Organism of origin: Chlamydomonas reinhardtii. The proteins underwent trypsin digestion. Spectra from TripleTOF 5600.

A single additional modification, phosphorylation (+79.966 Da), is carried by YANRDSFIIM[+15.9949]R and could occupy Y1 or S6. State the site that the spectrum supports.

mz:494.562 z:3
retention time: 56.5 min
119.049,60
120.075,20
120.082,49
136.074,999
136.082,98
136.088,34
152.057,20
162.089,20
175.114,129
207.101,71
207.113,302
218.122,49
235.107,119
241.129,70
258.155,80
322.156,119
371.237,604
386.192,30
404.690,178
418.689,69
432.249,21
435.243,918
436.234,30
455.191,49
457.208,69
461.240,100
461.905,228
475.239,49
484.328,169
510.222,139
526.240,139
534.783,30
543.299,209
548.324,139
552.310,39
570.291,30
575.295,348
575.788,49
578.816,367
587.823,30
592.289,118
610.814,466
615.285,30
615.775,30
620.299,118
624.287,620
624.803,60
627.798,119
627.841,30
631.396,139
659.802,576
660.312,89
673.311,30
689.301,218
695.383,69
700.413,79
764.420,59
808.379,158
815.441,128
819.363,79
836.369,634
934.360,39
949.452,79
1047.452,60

The ion evidence from b2 at 235.107, y9^2 at 624.287 and y10^2 at 659.802 matches a modified S6 and not a modification on Y1. Result: site S6, YANRDS[+79.9663]FIIM[+15.9949]R.

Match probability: 99%
Assignments: 120.08 [F immonium], 136.07 [Y immonium], 207.11 [a2], 218.12 [y3^2], 235.11 [b2], 258.16 [y2-CH4SO], 322.16 [y2], 418.69 [b7-H3PO4^2], 435.24 [y3], 461.91 [parent-H3PO4^3], 475.24 [b8-H3PO4^2], 484.33 [y4-CH4SO], 548.32 [y4], 575.30 [y9-H3PO4^2], 592.29 [y9-CH4SO^2], 610.81 [y10-H3PO4^2], 615.29 [y9-H2O^2], 615.78 [y9-NH3^2], 624.29 [y9^2], 631.40 [y5-CH4SO], 659.80 [y10^2], 689.30 [b6-H3PO4], 695.38 [y5], 764.42 [y6-H3PO4], 836.37 [b7-H3PO4], 934.36 [b7], 949.45 [b8-H3PO4]